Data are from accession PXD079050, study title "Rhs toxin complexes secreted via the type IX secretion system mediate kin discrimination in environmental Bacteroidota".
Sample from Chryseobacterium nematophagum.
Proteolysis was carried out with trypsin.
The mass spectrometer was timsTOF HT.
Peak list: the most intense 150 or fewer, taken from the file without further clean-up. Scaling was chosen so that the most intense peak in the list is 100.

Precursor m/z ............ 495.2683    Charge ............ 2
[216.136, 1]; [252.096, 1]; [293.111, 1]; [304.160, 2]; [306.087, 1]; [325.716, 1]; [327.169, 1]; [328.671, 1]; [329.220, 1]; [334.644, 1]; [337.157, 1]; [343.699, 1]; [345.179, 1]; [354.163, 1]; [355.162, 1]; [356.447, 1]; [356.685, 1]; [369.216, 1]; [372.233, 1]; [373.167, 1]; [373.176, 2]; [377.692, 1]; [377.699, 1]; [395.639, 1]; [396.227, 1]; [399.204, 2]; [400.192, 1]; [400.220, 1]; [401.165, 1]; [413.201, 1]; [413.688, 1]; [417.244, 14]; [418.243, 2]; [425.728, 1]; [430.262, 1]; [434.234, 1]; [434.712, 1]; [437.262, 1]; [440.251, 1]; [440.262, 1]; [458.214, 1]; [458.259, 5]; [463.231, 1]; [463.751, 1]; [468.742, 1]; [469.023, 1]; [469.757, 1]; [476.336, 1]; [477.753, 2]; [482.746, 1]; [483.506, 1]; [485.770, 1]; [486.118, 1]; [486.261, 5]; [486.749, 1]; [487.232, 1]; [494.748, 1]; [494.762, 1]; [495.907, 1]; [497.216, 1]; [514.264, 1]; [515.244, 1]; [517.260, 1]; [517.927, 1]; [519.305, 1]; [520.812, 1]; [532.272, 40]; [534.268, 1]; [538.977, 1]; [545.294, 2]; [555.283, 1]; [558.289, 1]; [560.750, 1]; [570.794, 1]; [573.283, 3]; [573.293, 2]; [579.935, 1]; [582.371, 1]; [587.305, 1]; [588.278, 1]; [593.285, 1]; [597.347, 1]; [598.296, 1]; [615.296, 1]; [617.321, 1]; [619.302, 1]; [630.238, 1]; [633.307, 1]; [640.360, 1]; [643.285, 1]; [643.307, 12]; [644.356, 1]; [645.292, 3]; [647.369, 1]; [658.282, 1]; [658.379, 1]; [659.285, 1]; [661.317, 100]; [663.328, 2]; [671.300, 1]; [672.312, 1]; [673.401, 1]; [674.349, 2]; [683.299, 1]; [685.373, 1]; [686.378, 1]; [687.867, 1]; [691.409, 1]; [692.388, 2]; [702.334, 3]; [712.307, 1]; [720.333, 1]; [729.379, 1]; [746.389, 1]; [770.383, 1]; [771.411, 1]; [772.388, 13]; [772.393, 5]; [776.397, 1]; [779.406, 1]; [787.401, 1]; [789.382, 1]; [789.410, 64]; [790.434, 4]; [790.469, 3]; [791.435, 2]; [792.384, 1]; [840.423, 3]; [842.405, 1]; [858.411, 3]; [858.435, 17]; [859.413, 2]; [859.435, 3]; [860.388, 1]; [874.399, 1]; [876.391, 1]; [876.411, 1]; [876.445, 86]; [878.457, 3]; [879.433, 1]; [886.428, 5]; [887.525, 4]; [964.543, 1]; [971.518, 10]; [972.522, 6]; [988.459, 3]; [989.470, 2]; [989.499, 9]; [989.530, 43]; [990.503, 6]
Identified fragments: 216.136 -> int. SK | 327.169 -> int. SKE-H2O | 329.220 -> b3 | 345.179 -> int. SKE | 399.204 -> b7-H2O++ | 440.251 -> b4-H2O | 458.259 -> b4 | 486.261 -> precursor-H2O++ | 486.749 -> precursor-NH3++ | 514.264 -> y4-H2O | 515.244 -> y4-NH3 | 532.272 -> y4 | 587.305 -> b5 | 643.307 -> y5-H2O | 661.317 -> y5 | 772.388 -> y6-NH3 | 789.410 -> y6 | 858.435 -> y7-H2O | 859.435 -> y7-H2O isotope | 876.445 -> y7 | 989.530 -> precursor
Rank 1: ISKEELDR
Chance of being right: 0.99
Modifications: none
Elemental formula: C41H72N12O16
Theoretical neutral mass: 988.5189 Da
Precursor error: +3.2 ppm
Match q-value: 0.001